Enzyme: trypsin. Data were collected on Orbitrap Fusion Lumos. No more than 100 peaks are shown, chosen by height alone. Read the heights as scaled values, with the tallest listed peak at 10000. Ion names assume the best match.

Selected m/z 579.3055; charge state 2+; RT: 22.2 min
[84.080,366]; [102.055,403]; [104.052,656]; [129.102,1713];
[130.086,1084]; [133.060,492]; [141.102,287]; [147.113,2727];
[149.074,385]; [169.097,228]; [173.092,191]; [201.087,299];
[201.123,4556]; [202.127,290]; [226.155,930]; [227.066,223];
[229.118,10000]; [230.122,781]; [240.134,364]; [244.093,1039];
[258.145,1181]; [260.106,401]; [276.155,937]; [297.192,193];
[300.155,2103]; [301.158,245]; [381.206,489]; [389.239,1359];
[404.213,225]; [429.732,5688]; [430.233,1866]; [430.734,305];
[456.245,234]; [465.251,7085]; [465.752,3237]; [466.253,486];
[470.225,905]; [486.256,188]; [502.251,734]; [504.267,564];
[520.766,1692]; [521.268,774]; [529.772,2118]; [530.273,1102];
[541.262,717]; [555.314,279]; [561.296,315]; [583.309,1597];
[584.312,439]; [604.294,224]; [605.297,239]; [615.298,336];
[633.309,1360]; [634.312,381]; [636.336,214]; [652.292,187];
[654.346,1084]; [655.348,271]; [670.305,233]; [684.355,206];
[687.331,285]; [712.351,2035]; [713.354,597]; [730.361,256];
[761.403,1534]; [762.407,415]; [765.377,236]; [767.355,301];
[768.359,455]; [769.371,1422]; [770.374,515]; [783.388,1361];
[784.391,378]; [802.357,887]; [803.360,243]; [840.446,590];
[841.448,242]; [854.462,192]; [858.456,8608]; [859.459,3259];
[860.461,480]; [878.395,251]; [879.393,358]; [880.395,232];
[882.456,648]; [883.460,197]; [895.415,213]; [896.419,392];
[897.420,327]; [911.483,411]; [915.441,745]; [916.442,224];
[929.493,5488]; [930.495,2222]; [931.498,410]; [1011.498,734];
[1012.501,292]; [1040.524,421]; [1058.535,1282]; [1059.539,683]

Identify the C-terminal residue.
Lysine (K)

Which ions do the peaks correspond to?
m/z 147.113: y1
m/z 276.155: y2
m/z 389.239: y3
m/z 504.267: y4
m/z 633.309: y5
m/z 761.403: y6
m/z 381.206: y6++
m/z 858.456: y7
m/z 429.732: y7++
m/z 929.493: y8
m/z 465.251: y8++
m/z 1058.535: y9
m/z 529.772: y9++
m/z 229.118: b2
m/z 300.155: b3
m/z 654.346: b6
m/z 769.371: b7
m/z 882.456: b8
m/z 1011.498: b9
m/z 129.102: y1-H2O
m/z 130.086: y1-NH3
m/z 258.145: y2-H2O
m/z 486.256: y4-H2O
m/z 615.298: y5-H2O
m/z 840.446: y7-H2O
m/z 911.483: y8-H2O
m/z 456.245: y8-H2O++
m/z 1040.524: y9-H2O
m/z 520.766: y9-H2O++
m/z 636.336: b6-H2O
m/z 201.123: a2
m/z 854.462: a8
m/z 141.102: internal AP-CO
m/z 169.097: internal AP
m/z 173.092: internal EA-CO
m/z 201.087: internal EA
m/z 226.155: internal PK
m/z 297.192: internal APK
m/z 470.225: internal PKED
m/z 583.309: internal PKEDI
m/z 712.351: internal PKEDIE
m/z 84.080: imm(K-NH3)
m/z 102.055: imm(E)
m/z 202.127: a2 isotope
m/z 230.122: b2 isotope
m/z 301.158: b3 isotope
m/z 430.233: y7++ isotope
m/z 430.734: y7++ 2nd isotope
m/z 465.752: y8++ isotope
m/z 466.253: y8++ 2nd isotope
m/z 521.268: y9-H2O++ isotope
m/z 530.273: y9++ isotope
m/z 584.312: internal PKEDI isotope
m/z 634.312: y5 isotope
m/z 655.348: b6 isotope
m/z 713.354: internal PKEDIE isotope
m/z 762.407: y6 isotope
m/z 770.374: b7 isotope
m/z 841.448: y7-H2O isotope
m/z 859.459: y7 isotope
m/z 860.461: y7 2nd isotope
m/z 883.460: b8 isotope
m/z 930.495: y8 isotope
m/z 931.498: y8 2nd isotope
m/z 1012.501: b9 isotope
m/z 1059.539: y9 isotope

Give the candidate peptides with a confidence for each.
VEAPKEDIEK
P(correct): 99%
Further peaks fit a co-eluting peptide: MQQYAEDAAK, 2+, precursor 577.76. Ions: b2 260.106, y4 404.213, y6 604.294, y7 767.355, y8 895.415